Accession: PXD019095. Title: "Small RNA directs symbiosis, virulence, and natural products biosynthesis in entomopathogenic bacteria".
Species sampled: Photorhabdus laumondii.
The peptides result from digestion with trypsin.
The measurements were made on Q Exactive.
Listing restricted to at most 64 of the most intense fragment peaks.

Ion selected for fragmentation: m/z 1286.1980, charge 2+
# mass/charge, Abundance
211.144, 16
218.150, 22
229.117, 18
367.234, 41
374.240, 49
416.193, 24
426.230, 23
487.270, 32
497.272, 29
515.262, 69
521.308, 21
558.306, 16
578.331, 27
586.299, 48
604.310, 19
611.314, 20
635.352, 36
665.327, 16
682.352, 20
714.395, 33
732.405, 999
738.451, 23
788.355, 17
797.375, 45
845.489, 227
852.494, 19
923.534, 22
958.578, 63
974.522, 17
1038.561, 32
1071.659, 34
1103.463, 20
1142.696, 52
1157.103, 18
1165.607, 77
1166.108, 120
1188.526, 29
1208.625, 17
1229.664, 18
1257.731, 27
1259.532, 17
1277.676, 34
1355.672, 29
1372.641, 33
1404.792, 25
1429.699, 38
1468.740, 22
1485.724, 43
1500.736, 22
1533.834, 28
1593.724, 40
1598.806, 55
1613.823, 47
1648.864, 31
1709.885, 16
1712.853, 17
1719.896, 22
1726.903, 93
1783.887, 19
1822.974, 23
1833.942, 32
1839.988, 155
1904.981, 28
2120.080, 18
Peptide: IKPLSQANADEFDALIIPGGFGVAK (high)
Elemental formula: C118H187N29O35
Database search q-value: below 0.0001
Protein: Glyoxalase (elbB, A0A6L9JIK9)
Position in protein: 75-99
Observed mass: 2570.381 Da
Fragment ions: 211.144: int PL | 218.150: y2 | 374.240: y4 | 416.193: int PGGFG | 426.230: int PLSQ | 497.272: int PLSQA | 515.262: int PGGFGV | 521.308: y5 | 578.331: y6 | 611.314: int PLSQAN | 635.352: y7 | 732.405: y8 | 738.451: b7 | 845.489: y9 | 852.494: b8 | 923.534: b9 | 958.578: y10 | 1038.561: b10 | 1071.659: y11 | 1142.696: y12 | 1157.103: y23-17^2 | 1165.607: y23^2 | 1166.108: y23^2 M+1 | 1229.664: y24^2 | 1257.731: y13 | 1277.676: prec-17^2 | 1404.792: y14 | 1429.699: b13 | 1500.736: b14 | 1533.834: y15 | 1613.823: b15 | 1648.864: y16 | 1709.885: b16-17 | 1719.896: y17 | 1726.903: b16 | 1822.974: b17-17 | 1833.942: y18 | 1839.988: b17 | 1904.981: y19 | 2120.080: y21